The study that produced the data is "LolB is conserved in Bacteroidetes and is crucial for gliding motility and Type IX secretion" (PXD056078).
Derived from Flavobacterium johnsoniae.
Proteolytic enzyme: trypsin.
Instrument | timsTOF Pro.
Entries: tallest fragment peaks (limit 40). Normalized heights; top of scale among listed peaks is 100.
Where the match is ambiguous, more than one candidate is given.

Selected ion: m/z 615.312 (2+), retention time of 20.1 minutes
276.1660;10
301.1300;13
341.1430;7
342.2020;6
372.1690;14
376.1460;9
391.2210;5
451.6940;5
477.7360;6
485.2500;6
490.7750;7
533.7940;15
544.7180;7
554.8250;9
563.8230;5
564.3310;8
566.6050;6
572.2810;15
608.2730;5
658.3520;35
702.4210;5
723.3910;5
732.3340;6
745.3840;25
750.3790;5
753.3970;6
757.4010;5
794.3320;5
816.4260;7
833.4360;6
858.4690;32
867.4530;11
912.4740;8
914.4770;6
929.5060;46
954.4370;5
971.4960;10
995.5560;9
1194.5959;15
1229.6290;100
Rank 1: YHAISPGIDTR - strong, 90%
Molecular formula: C54H84N16O17; Theoretical neutral mass: 1228.6200 Da; Matched intensity: 61%; Bonds covered: 5 of 10; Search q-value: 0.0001; Source protein: sucrose-phosphate synthase (Fjoh_3967, A5FCT9); Residues: 217-227; Taxon: Flavobacterium johnsoniae; Observed mass: 1228.609 Da; Residues whose order the peaks leave open: Y1-H2, P6-D9, T10-R11
Ions assigned: {"y2": 276.1660, "b2": 301.1300, "b3": 372.1690, "b9 2+": 477.7360, "b4": 485.2500, "b5": 572.2810, "y6": 658.3520, "y7": 745.3840, "y8": 858.4690, "y9-NH3": 912.4740, "y9": 929.5060, "precursor": 1229.6290}